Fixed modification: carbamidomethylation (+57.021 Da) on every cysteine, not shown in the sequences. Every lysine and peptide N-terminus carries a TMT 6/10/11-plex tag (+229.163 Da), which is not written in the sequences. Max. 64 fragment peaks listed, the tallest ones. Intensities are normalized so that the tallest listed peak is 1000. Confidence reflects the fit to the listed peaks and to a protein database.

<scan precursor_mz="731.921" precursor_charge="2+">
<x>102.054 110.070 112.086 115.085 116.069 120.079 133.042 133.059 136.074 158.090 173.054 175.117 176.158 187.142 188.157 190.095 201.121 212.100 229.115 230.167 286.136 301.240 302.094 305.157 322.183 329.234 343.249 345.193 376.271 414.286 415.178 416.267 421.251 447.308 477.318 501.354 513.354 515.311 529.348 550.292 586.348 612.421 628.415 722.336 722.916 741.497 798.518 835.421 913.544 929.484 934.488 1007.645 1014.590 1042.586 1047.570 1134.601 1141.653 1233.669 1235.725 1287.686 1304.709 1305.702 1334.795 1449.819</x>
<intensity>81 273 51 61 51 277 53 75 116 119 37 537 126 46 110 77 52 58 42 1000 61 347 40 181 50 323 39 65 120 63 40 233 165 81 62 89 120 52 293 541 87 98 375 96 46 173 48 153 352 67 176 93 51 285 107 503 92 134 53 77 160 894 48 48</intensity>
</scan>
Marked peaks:
m/z 175.117: y1
m/z 322.183: y2
m/z 421.251: y3
m/z 550.292: y4
m/z 722.336: y6
m/z 835.421: y7
m/z 934.488: y8
m/z 1047.570: y9
m/z 1134.601: y10
m/z 329.234: b1
m/z 416.267: b2
m/z 529.348: b3
m/z 628.415: b4
m/z 741.497: b5
m/z 798.518: b6
m/z 913.544: b7
m/z 1042.586: b8
m/z 1141.653: b9
m/z 158.090: y1-NH3
m/z 305.157: y2-NH3
m/z 301.240: a1
m/z 501.354: a3
m/z 1014.590: a8
m/z 722.916: prec-H2O++
m/z 173.054: internal-GD
m/z 201.121: internal-SI
m/z 229.115: internal-EV
m/z 286.136: internal-LGD
m/z 302.094: internal-GDE
m/z 415.178: internal-LGDE
m/z 102.054: imm(E)
m/z 112.086: imm(R-NH3)
m/z 120.079: imm(F)
m/z 230.167: intact tag
Interpretation: VSIVLGDEVFR
Reliability: 0.99
Chemical formula: C64[13C]4H112N15[15N]O19 | Theoretical neutral mass: 1461.8394 Da | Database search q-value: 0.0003 | Observed mass: 1461.827 Da

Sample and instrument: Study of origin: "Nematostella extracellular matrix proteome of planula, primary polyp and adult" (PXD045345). Derived from Nematostella vectensis. Recorded for this sample: material: decellularized mesoglea (extracellular matrix). The peptides come from proteins digested with trypsin. Note that the instrument was Q Exactive.